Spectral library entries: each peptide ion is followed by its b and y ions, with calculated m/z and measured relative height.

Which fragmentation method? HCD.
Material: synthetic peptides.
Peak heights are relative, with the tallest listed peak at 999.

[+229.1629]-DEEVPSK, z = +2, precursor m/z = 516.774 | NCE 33
147.113	190	y1+
234.145	110	y2+
331.198	669	y3+
345.197	40	b1+
430.266	80	y4+
474.240	60	b2+
603.282	599	b3+
702.351	999	b4+
886.436	130	b6+

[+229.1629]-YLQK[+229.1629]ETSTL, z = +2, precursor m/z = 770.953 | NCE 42
132.102	20	y1+
233.150	50	y2+
393.234	999	b1+
496.321	130	b4++
506.318	519	b2+
560.842	310	b5++
611.366	130	b6++
634.376	430	b3+
654.882	80	b7++
705.406	60	b8++
907.530	130	y6+
1035.588	110	y7+
1120.677	30	b5+
1148.672	120	y8+

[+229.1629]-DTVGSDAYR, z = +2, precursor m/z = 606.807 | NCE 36
175.119	599	y1+
338.182	60	y2+
345.197	340	b1+
409.219	999	y3+
446.245	190	b2+
524.246	30	y4+
545.313	210	b3+
602.335	120	b4+
611.278	20	y5+
668.300	110	y6+
689.367	70	b5+
767.368	70	y7+
804.394	829	b6+
868.416	260	y8+
875.431	290	b7+
1038.494	90	b8+

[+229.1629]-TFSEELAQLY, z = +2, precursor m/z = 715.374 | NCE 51
182.081	100	y1+
295.165	20	y2+
331.218	390	b1+
478.286	330	b2+
565.318	450	b3+
694.361	999	b4+
823.404	849	b5+
936.488	60	b6+
1007.525	10	b7+

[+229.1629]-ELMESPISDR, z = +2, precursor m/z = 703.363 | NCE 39
175.119	999	y1+
290.146	60	y2+
359.213	559	b1+
377.178	60	y3+
472.297	410	b2+
587.315	160	y5+
603.337	320	b3+
674.347	330	y6+
732.380	450	b4+
803.389	100	y7+
819.412	470	b5+
916.465	30	b6+
934.430	150	y8+
1029.549	80	b7+
1047.514	200	y9+
1116.581	10	b8+
1231.608	90	b9+